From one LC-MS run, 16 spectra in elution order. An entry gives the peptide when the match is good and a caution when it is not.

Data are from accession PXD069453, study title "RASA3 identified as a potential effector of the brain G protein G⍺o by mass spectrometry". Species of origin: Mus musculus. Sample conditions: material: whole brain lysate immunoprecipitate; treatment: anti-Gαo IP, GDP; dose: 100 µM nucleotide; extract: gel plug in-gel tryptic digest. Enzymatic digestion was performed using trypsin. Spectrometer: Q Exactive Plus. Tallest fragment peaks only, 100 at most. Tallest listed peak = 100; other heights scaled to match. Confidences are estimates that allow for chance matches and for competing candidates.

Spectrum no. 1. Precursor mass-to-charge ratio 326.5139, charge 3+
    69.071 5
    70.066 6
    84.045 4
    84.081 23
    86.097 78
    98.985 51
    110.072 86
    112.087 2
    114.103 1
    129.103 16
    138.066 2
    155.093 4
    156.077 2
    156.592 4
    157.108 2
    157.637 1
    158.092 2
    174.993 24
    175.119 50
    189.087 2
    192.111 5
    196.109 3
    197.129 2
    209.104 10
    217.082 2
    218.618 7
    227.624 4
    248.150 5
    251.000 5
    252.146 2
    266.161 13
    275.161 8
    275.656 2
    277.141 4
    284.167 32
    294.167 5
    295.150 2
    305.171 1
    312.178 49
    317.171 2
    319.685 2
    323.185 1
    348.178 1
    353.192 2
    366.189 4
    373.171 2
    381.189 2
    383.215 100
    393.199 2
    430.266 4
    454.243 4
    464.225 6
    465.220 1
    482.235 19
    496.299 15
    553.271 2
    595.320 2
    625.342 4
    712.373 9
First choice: HEKTVAHR
Estimated probability: 0.45
Runners-up: HKETVAHR 0.30; other 0.25
Two adjacent residues could be the other way round.
Fragment assignments, assuming the first: 175.119 y1, 312.178 y2, 156.592 y2^2, 383.215 y3, 192.111 y3^2, 595.320 b5, 157.108 y1-H2O, 158.092 y1-NH3, 294.167 y2-H2O, 295.150 y2-NH3, 366.189 y3-NH3, 209.104 internal AH, 84.045 imm. E-H2O, 84.081 imm. K-NH3, 110.072 imm. H, 112.087 imm. R-NH3

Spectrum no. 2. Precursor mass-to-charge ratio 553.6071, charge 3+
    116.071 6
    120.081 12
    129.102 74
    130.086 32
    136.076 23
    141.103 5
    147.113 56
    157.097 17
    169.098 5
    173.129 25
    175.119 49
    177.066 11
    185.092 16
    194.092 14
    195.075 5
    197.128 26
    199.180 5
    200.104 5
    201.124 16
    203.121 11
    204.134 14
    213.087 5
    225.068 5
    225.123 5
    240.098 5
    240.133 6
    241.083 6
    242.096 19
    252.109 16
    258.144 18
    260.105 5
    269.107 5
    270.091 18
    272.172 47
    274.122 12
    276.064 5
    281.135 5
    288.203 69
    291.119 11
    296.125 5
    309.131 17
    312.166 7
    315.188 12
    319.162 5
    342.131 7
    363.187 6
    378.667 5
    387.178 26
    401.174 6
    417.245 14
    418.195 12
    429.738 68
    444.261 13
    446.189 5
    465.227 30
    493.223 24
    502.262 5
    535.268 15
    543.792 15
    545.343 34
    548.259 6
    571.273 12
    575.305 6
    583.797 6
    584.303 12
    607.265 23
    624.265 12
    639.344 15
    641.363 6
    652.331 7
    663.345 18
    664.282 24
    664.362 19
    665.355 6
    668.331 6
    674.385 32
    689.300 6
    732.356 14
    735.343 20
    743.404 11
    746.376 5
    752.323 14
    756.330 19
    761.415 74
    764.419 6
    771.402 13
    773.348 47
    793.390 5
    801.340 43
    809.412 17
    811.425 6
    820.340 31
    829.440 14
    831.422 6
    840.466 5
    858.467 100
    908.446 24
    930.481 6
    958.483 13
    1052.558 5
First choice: (-17.03)-QLMHNGHPSEKEIR
Estimated probability: 0.99
Runners-up: none
Explained intensity: 42%; Order not fixed by the main ion series: Q1-L2
Fragment assignments: 175.119 y1, 288.203 y2, 417.245 y3, 545.343 y4, 674.385 y5, 761.415 y6, 858.467 y7, 429.738 y7^2, 1052.558 y9, 583.797 y10^2, 652.331 y11^2, 225.123 b2, 493.223 b4, 607.265 b5, 664.282 b6, 801.340 b7, 401.174 b7^2, 743.404 y6-H2O, 840.466 y7-H2O, 197.128 a2, 465.227 a4, 773.348 a7, 309.131 internal HNG, 446.189 internal HNGH, 571.273 internal PSEKE

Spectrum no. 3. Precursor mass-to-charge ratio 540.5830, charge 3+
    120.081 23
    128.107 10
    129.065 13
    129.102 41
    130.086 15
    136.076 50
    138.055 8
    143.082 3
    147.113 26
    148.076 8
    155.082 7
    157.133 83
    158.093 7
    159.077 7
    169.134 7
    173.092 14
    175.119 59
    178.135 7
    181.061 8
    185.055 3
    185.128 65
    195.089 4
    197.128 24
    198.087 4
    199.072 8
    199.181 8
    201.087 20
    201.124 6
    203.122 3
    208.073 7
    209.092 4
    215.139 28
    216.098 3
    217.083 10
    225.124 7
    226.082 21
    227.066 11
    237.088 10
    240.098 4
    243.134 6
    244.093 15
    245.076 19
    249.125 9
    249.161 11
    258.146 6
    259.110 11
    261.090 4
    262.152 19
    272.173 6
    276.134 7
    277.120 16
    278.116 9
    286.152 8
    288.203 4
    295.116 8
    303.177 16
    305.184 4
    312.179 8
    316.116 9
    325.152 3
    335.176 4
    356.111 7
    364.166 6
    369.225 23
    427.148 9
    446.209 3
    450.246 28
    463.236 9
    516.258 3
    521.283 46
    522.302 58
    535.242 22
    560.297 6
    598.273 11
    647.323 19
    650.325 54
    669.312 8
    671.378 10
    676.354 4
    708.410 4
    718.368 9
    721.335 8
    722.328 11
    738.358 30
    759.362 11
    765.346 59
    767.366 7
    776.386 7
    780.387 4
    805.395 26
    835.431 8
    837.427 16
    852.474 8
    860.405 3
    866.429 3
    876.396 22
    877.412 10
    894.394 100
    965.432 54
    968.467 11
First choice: EIDEQEASASTFHR
Estimated probability: 0.90
Runners-up: none
Explained intensity: 12%; Order not fixed by the main ion series: E1-I2, D3-A7, T11-F12
Fragment assignments: 175.119 y1, 312.179 y2, 560.297 y4, 647.323 y5, 718.368 y6, 805.395 y7, 243.134 b2, 158.093 y1-NH3, 225.124 b2-H2O, 215.139 a2, 120.081 imm. F

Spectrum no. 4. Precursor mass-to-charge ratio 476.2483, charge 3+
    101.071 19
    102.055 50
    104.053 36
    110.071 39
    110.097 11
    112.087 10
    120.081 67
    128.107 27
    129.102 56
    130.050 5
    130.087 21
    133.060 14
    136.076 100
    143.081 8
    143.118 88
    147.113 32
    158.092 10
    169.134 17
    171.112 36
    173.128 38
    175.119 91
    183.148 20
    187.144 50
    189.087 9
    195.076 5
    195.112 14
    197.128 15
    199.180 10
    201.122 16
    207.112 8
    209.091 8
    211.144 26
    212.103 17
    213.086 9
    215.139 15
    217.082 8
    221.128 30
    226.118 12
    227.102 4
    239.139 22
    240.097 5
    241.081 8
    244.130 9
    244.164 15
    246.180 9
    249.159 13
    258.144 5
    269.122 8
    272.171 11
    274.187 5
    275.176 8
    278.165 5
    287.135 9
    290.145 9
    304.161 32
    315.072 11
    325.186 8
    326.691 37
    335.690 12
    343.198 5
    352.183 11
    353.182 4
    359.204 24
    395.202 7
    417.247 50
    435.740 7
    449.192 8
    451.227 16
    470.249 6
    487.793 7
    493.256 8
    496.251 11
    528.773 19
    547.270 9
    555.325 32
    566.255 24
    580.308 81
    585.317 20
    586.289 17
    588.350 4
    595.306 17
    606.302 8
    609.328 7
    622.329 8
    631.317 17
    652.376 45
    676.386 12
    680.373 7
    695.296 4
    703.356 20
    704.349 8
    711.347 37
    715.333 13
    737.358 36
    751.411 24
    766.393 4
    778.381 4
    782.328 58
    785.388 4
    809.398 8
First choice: QELADRAEELPR
Estimated probability: 0.90
Runners-up: none
Explained intensity: 13%; Order not fixed by the main ion series: Q1-E2, R6-L10
Fragment assignments: 175.119 y1, 272.171 y2, 435.740 y7^2, 493.256 y8^2, 528.773 y9^2, 585.317 y10^2, 158.092 y1-NH3, 240.097 b2-H2O, 241.081 b2-NH3, 353.182 b3-H2O, 101.071 a1, 343.198 a3, 102.055 imm. E, 112.087 imm. R-NH3

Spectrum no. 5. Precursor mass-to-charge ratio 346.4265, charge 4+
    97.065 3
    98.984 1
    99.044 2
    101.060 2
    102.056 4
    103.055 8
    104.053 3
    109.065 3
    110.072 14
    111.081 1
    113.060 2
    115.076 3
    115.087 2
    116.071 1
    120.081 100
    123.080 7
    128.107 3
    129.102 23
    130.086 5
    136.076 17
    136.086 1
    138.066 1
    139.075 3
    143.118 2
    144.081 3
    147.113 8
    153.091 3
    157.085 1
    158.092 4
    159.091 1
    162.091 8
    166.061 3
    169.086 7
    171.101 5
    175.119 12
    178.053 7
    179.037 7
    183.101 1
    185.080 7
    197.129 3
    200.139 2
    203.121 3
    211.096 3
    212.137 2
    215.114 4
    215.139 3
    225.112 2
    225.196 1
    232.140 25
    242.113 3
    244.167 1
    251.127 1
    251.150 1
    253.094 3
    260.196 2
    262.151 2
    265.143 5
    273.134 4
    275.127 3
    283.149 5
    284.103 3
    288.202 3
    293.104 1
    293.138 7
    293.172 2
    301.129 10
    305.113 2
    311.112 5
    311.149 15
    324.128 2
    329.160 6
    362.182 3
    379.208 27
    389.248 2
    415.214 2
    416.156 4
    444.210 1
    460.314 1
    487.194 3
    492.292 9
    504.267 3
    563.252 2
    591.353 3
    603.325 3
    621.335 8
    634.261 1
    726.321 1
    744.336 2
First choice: FYHDAKEIFGR
Estimated probability: 0.99
Runners-up: none
Explained intensity: 52%; Order not fixed by the main ion series: F1-A5
Fragment assignments: 175.119 y1, 232.140 y2, 379.208 y3, 492.292 y4, 621.335 y5, 634.261 b5, 158.092 y1-NH3, 215.114 y2-NH3, 362.182 y3-NH3, 603.325 y5-H2O, 200.139 internal AK, 253.094 internal HD, 273.134 internal YH-CO, 301.129 internal YH, 324.128 internal HDA, 416.156 internal YHD, 444.210 internal DAKE, 487.194 internal YHDA, 102.056 imm. E, 110.072 imm. H, 120.081 imm. F, 136.076 imm. Y

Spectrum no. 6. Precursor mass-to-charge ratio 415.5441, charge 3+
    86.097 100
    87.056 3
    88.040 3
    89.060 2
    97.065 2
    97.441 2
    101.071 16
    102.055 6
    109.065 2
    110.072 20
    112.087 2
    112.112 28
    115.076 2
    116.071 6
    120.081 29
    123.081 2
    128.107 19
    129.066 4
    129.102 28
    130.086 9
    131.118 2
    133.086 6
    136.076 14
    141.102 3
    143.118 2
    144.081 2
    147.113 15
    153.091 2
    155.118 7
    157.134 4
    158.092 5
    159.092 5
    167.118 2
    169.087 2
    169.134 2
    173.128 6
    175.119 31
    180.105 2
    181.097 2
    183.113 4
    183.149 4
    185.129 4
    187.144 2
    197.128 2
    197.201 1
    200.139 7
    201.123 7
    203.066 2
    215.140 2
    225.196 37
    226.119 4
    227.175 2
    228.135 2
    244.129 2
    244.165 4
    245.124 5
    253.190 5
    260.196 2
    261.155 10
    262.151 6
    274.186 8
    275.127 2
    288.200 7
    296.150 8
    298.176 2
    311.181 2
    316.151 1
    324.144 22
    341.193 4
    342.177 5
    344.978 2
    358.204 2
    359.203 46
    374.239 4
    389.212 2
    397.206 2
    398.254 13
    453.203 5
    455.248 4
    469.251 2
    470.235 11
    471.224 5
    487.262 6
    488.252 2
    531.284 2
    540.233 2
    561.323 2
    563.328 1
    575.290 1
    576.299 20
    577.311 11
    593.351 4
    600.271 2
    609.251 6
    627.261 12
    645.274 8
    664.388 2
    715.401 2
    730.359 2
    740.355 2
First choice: HWFSSLQPSR
Estimated probability: 0.99
Runners-up: none
Explained intensity: 50%; Order not fixed by the main ion series: H1-W2, F3-S5
Fragment assignments: 175.119 y1, 262.151 y2, 359.203 y3, 180.105 y3^2, 487.262 y4, 324.144 b2, 645.274 b5, 158.092 y1-NH3, 245.124 y2-NH3, 341.193 y3-H2O, 342.177 y3-NH3, 469.251 y4-H2O, 470.235 y4-NH3, 453.203 b3-H2O, 540.233 b4-H2O, 627.261 b5-H2O, 740.355 b6-H2O, 296.150 a2, 173.128 internal SL-CO, 183.113 internal SL-H2O, 201.123 internal SL, 226.119 internal QP, 86.097 imm. L/I, 101.071 imm. Q, 110.072 imm. H, 112.087 imm. R-NH3, 120.081 imm. F, 159.092 imm. W

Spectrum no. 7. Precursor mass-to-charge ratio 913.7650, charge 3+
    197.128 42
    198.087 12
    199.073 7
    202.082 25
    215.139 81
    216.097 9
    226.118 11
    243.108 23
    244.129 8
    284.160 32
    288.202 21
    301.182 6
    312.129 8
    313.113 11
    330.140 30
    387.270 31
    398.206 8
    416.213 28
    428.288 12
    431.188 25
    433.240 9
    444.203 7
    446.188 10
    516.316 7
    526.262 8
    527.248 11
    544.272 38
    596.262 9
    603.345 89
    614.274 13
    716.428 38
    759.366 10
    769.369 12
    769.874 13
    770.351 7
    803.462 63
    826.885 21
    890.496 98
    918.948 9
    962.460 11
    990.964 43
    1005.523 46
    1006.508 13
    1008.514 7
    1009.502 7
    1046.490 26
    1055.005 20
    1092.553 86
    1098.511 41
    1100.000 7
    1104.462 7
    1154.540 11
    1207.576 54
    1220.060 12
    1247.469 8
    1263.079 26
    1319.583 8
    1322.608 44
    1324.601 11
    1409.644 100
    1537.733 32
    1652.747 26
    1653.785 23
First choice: LTSNQSQGSALDKSDDSDSSLSEVLR
Estimated probability: 0.99
Runners-up: none
Explained intensity: 88%; Order not fixed by the main ion series: L1-T2, S3-N4, A10-L11, L25-R26
Fragment assignments: 288.202 y2, 387.270 y3, 516.316 y4, 603.345 y5, 716.428 y6, 803.462 y7, 890.496 y8, 1005.523 y9, 1092.553 y10, 1207.576 y11, 1322.608 y12, 1409.644 y13, 1537.733 y14, 769.369 y14^2, 1652.747 y15, 826.885 y15^2, 918.948 y17^2, 962.460 y18^2, 990.964 y19^2, 1055.005 y20^2, 1098.511 y21^2, 1263.079 y24^2, 215.139 b2, 416.213 b4, 544.272 b5, 759.366 b7, 1046.490 y20-NH3^2, 197.128 b2-H2O, 284.160 b3-H2O, 398.206 b4-H2O, 526.262 b5-H2O, 527.248 b5-NH3, 614.274 b6-NH3, 198.087 internal QS-H2O, 202.082 internal SN, 216.097 internal QS, 243.108 internal NQ, 244.129 internal DK, 312.129 internal SNQ-H2O, 330.140 internal SNQ, 431.188 internal TSNQ, 446.188 internal DKSD, 769.874 y14^2+i

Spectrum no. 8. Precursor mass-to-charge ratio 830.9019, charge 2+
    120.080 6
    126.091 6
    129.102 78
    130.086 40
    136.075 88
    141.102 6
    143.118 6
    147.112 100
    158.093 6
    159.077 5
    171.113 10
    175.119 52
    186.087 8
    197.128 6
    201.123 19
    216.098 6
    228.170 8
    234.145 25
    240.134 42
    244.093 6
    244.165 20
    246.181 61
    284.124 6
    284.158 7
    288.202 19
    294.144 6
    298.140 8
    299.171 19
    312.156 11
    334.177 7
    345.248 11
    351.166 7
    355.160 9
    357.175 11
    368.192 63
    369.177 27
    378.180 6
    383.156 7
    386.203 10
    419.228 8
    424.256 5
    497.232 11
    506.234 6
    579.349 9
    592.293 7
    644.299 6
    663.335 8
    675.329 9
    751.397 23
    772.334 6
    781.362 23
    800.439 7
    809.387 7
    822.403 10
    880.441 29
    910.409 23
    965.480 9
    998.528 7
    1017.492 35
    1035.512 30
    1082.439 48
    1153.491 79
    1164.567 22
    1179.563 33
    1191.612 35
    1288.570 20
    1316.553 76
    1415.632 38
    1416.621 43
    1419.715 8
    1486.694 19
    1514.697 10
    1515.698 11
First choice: (-17.03)-QSIGQFHEGDAYVVK
Estimated probability: 0.99
Runners-up: none
Explained intensity: 65%; Order not fixed by the main ion series: Q1-I3, G9-D10
Fragment assignments: 147.112 y1, 246.181 y2, 345.248 y3, 579.349 y5, 751.397 y7, 880.441 y8, 1017.492 y9, 1164.567 y10, 675.329 y12^2, 312.156 b3, 369.177 b4, 497.232 b5, 644.299 b6, 781.362 b7, 910.409 b8, 1082.439 b10, 1153.491 b11, 1316.553 b12, 1415.632 b13, 1514.697 b14, 129.102 y1-H2O, 130.086 y1-NH3, 228.170 y2-H2O, 294.144 b3-H2O, 351.166 b4-H2O, 284.158 a3, 1486.694 a14, 143.118 internal IG-CO, 158.093 internal GQ-CO, 171.113 internal IG, 186.087 internal GQ, 201.123 internal SI, 244.093 internal GDA, 299.171 internal IGQ, 334.177 internal AYV, 386.203 internal SIGQ, 120.080 imm. F, 136.075 imm. Y, 1515.698 b14+i

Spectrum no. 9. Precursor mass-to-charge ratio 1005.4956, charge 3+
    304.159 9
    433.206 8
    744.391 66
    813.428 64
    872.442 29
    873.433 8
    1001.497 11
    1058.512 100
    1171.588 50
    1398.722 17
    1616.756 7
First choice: KPSLC(+57.02)QVPSTSSTDGAGGLLGEQPLTEER
Estimated probability: 0.90
Runners-up: none
Explained intensity: 98%; Order not fixed by the main ion series: K1-V7, P8-A16, G17-L19, P24-T26, E28-R29
Fragment assignments: 304.159 y2, 433.206 y3, 744.391 y6, 872.442 y7, 1001.497 y8, 1058.512 y9, 1171.588 y10, 1398.722 y13, 813.428 b7, 1616.756 b16

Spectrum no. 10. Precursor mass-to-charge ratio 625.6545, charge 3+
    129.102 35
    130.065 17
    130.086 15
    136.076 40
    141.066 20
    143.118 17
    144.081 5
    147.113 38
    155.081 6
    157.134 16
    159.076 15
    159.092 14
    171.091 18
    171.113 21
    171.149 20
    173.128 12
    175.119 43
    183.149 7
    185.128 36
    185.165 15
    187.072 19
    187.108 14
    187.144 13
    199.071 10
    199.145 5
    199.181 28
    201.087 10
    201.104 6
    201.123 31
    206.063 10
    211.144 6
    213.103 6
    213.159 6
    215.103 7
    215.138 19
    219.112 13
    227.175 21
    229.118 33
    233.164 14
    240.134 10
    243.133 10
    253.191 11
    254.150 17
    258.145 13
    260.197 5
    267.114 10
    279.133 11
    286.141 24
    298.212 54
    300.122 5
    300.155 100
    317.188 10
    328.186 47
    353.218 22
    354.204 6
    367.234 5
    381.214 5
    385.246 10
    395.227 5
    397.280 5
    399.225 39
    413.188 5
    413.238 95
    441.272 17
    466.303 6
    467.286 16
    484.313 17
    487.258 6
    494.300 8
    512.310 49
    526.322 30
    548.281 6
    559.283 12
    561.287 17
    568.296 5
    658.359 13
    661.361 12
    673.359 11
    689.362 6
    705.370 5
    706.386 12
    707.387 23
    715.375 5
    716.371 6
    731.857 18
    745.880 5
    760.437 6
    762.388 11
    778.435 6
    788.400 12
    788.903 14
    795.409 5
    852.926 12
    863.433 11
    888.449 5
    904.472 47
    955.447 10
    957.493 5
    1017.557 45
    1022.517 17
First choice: VAELSSTVDAAREELER
Estimated probability: 0.90
Runners-up: none
Explained intensity: 21%; Order not fixed by the main ion series: S5-D9, A10-E16
Fragment assignments: 175.119 y1, 487.258 y8^2, 731.857 y13^2, 788.400 y14^2, 852.926 y15^2, 888.449 y16^2, 171.113 b2, 300.155 b3, 413.238 b4, 395.227 b4-H2O, 143.118 a2, 385.246 a4, 788.903 y14^2+i

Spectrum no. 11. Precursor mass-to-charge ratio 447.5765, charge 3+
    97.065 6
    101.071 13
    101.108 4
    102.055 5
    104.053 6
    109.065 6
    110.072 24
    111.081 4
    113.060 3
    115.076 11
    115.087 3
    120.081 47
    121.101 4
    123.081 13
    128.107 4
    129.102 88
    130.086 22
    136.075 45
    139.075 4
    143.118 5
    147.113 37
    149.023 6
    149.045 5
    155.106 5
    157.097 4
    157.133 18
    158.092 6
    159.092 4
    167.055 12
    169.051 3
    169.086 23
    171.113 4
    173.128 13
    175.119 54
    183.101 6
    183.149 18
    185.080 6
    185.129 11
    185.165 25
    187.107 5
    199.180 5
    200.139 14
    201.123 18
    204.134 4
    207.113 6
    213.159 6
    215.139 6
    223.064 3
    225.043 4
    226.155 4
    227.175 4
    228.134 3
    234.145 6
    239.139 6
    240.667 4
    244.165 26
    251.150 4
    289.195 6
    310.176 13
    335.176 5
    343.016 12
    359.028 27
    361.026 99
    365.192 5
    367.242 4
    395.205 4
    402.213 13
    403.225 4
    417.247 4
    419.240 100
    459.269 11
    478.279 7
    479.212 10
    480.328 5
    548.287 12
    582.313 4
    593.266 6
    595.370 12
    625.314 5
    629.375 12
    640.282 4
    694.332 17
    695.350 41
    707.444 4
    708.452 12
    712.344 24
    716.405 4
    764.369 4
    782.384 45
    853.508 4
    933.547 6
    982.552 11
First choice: NIHLM(+15.99)SPLPFR
Estimated probability: 0.99
Runners-up: none
Explained intensity: 28%; Order not fixed by the main ion series: N1-I2, P7-L8, P9-F10
Fragment assignments: 175.119 y1, 419.240 y3, 629.375 y5, 716.405 y6, 228.134 b2, 365.192 b3, 183.101 b3^2, 478.279 b4, 625.314 b5, 712.344 b6, 158.092 y1-NH3, 402.213 y3-NH3, 548.287 y9-H2O^2, 694.332 b6-H2O, 200.139 a2, 104.053 imm. M, 110.072 imm. H, 120.081 imm. F

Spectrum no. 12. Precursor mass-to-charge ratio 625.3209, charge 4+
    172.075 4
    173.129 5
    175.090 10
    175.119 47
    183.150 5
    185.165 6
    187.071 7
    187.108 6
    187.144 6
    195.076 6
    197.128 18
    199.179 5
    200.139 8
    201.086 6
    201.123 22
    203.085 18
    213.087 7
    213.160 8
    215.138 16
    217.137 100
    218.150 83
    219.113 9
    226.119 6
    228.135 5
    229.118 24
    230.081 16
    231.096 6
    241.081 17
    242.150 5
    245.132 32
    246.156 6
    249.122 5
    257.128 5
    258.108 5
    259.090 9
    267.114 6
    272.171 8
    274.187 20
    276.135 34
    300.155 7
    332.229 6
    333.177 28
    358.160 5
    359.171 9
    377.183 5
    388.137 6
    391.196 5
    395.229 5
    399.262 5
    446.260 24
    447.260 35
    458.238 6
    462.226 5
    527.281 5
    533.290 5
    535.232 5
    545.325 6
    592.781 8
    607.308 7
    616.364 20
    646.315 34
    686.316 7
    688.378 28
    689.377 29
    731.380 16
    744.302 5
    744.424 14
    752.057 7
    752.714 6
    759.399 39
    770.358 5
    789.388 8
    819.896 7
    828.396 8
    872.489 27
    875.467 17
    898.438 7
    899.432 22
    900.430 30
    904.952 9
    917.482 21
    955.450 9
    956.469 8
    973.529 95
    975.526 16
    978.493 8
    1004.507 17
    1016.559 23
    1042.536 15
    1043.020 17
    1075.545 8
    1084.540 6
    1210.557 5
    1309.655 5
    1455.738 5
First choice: LMAVEEELKKDHAEMQAVIDAK
Estimated probability: 0.99
Runners-up: none
Explained intensity: 30%; Order not fixed by the main ion series: L1-M2, A3-K9, K10-H12, A21-K22
Fragment assignments: 218.150 y2, 333.177 y3, 446.260 y4, 545.325 y5, 616.364 y6, 744.424 y7, 875.467 y8, 1004.507 y9, 1075.545 y10, 1455.738 y13, 752.057 y20^3, 245.132 b2, 200.139 y2-H2O, 201.123 y2-NH3, 904.952 y16-NH3^2, 217.137 a2, 300.155 internal AVE, 358.160 internal VEE, 388.137 internal EEE

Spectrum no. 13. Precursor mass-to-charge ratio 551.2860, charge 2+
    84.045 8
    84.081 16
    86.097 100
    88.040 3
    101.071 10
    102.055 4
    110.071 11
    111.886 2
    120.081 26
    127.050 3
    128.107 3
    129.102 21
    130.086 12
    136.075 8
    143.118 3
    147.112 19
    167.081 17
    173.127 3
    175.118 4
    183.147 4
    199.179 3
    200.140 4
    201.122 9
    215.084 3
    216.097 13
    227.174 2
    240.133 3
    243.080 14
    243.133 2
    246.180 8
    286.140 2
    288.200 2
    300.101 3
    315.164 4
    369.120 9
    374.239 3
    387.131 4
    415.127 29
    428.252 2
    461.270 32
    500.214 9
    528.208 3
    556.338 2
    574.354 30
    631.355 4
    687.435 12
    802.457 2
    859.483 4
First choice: (-17.03)-QMGDILSQVK
Estimated probability: 0.99
Runners-up: none
Explained intensity: 78%; Order not fixed by the main ion series: Q1-M2
Fragment assignments: 147.112 y1, 246.180 y2, 374.239 y3, 461.270 y4, 574.354 y5, 687.435 y6, 802.457 y7, 859.483 y8, 243.080 b2, 300.101 b3, 415.127 b4, 528.208 b5, 129.102 y1-H2O, 130.086 y1-NH3, 556.338 y5-H2O, 84.045 a1, 215.084 a2, 387.131 a4, 500.214 a5, 173.127 internal LS-CO, 199.179 internal IL-CO, 201.122 internal LS, 216.097 internal SQ, 227.174 internal IL, 286.140 internal GDI, 315.164 internal SQV, 428.252 internal LSQV, 84.081 imm. K-NH3, 86.097 imm. L/I, 88.040 imm. D, 101.071 imm. Q

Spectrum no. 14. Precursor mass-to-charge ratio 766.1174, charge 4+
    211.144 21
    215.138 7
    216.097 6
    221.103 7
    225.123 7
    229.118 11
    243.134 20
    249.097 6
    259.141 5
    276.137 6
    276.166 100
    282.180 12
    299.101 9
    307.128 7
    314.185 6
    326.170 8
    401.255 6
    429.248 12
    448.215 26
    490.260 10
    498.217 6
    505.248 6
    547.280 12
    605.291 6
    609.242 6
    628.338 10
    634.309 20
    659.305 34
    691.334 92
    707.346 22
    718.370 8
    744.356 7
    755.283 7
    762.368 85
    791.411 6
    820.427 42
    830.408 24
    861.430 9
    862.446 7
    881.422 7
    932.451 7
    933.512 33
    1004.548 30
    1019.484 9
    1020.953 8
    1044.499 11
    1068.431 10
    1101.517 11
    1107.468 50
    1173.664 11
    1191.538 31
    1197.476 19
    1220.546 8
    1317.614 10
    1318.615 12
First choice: VDAHGNILLAPMDVHNEMNEVAGSVGDTR
Estimated probability: 0.90
Runners-up: none
Explained intensity: 53%; Order not fixed by the main ion series: V1-I7, P11-E20, G26-D27, T28-R29
Fragment assignments: 276.166 y2, 448.215 y4, 547.280 y5, 634.309 y6, 691.334 y7, 762.368 y8, 861.430 y9, 707.346 b7, 820.427 b8, 933.512 b9, 1004.548 b10, 259.141 y2-NH3, 216.097 y4-NH3^2, 744.356 y8-H2O, 229.118 internal EV, 282.180 internal LAP

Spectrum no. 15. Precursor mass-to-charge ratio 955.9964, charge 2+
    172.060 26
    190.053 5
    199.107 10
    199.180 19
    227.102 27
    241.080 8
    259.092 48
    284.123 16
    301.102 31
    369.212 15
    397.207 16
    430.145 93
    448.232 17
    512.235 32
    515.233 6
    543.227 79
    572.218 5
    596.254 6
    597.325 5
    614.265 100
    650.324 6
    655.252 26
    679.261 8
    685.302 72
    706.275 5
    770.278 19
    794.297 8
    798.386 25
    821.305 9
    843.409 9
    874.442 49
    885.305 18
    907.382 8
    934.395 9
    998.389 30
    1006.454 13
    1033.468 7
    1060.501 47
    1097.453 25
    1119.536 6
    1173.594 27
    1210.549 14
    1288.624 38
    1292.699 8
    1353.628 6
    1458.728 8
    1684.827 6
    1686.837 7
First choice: LIPEGIDIGEPLTDC(+57.02)LR
Estimated probability: 0.90
Runners-up: none
Explained intensity: 20%; Order not fixed by the main ion series: P3-E4, G5-I6, G9-E10, P11-D14, C15-R17
Fragment assignments: 448.232 y3, 874.442 y7, 1060.501 y9, 1173.594 y10, 1288.624 y11, 1458.728 y13, 1684.827 y15, 199.180 a2

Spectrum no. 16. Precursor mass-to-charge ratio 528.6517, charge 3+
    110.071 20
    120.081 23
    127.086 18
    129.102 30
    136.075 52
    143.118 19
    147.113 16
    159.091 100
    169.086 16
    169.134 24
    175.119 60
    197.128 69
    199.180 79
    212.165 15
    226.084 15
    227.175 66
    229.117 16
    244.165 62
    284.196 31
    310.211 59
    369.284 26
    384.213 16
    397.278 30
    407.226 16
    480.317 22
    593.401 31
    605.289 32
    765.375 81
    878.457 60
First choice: ILGIPVIITEQYPK
Estimated probability: 0.99
Runners-up: none
Explained intensity: 66%; Order not fixed by the main ion series: P5-V6, T9-Q11
Fragment assignments: 147.113 y1, 244.165 y2, 407.226 y3, 765.375 y6, 878.457 y7, 227.175 b2, 284.196 b3, 397.278 b4, 593.401 b6, 129.102 y1-H2O, 199.180 a2, 369.284 a4, 169.134 internal PV-CO, 197.128 internal PV, 310.211 internal IPV, 136.075 imm. Y